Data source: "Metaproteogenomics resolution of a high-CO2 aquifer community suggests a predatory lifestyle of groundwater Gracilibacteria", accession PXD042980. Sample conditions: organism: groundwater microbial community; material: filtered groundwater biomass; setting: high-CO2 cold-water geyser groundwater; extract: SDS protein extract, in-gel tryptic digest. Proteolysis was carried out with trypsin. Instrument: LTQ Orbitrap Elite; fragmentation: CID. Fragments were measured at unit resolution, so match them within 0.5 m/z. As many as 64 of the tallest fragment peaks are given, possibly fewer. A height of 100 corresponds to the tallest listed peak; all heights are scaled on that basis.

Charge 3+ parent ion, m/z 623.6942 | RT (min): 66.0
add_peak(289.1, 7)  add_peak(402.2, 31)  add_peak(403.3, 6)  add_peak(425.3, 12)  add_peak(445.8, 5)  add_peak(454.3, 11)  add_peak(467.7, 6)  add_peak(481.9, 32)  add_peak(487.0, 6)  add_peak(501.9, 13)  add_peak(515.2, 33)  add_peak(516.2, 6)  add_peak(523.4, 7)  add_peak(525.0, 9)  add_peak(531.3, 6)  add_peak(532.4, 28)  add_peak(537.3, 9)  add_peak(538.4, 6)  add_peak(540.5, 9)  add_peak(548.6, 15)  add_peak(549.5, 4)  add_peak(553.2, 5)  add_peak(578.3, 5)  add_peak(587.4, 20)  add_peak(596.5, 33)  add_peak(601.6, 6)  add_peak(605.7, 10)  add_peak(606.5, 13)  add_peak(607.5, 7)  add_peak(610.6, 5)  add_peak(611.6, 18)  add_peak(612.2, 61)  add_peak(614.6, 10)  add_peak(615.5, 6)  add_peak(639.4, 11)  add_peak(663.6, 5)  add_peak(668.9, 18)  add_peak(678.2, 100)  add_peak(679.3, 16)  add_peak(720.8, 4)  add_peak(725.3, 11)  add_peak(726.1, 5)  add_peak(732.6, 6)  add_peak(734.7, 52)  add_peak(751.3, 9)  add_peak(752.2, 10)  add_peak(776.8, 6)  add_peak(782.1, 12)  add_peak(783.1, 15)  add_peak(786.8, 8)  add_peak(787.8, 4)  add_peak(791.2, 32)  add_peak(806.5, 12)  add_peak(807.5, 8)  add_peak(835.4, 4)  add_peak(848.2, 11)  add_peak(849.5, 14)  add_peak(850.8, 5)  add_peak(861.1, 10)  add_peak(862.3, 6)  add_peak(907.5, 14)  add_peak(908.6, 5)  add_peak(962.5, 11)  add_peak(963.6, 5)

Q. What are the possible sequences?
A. GATGRPVPLLTQYLINR
Certainty: 0.99
Also possible: nothing close

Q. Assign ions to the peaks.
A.
ion	m/z
b13(2+) or y5	678.2
b14(2+)	734.7
y4	515.2
b12(2+)	596.5
b15(2+)	791.2
b10(2+)	481.9
y3	402.2
b11(2+)	532.4
b12-18(2+)	587.4
b13-18(2+)	668.9
y7	907.5
b9	849.5
y8-18(2+)	501.9
b9(2+) or b5-18	425.3
y6	806.5
b15-18(2+)	782.1
b7	639.4
y7(2+)	454.3
b10	962.5
b16(2+)	848.2
y2	289.1
y4 M+1	516.2
y3 M+1	403.3
b10 M+1	963.6
y7 M+1	908.6

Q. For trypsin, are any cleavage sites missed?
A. Zero missed sites.